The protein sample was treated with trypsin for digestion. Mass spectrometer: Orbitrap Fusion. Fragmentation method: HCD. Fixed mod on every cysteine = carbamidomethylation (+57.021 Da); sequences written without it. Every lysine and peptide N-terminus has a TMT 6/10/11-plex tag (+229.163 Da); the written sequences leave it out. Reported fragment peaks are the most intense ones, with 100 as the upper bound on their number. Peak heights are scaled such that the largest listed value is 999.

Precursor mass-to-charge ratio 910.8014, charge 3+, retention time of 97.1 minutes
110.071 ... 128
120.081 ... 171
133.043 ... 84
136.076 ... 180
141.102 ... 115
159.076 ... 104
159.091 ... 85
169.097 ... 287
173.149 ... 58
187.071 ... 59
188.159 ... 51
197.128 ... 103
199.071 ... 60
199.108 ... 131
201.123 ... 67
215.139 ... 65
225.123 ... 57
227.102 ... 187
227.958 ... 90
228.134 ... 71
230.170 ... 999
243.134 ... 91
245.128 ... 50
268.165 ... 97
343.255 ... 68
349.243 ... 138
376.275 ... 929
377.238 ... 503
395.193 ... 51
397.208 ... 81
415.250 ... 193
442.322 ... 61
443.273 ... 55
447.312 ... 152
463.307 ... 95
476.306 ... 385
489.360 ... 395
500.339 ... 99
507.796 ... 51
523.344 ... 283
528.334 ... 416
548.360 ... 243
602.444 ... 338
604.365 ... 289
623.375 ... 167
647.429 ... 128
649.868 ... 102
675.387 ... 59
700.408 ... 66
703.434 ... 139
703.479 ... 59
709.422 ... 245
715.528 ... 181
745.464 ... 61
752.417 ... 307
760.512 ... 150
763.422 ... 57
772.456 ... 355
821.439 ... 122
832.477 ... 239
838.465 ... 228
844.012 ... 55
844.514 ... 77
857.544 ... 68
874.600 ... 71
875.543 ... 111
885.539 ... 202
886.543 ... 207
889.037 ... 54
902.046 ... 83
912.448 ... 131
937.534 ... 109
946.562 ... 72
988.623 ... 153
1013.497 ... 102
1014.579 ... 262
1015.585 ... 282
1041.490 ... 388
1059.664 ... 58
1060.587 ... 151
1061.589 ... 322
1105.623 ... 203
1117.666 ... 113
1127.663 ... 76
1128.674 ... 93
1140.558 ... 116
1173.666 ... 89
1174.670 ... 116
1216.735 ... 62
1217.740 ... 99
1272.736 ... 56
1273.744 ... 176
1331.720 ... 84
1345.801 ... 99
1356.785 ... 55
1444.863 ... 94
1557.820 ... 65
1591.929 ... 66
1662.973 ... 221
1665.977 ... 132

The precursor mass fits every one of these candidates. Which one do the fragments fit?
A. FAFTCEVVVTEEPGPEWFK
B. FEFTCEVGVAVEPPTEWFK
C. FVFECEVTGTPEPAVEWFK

C.

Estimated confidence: high
Marked peaks: 120.081 -> imm. F, 133.043 -> imm. C(cam), 159.091 -> imm. W, 230.170 -> intact tag, 268.165 -> internal PAV, 349.243 -> a1, 376.275 -> y1, 377.238 -> b1, 395.193 -> internal PEPA, 397.208 -> internal EPAV, 476.306 -> b2, 523.344 -> y2, 623.375 -> b3, 709.422 -> y3, 752.417 -> b4, 821.439 -> y4-NH3, 838.465 -> y4, 912.448 -> b5, 937.534 -> y5, 1013.497 -> a6, 1041.490 -> b6, 1105.623 -> y7, 1140.558 -> b7, 1331.720 -> y9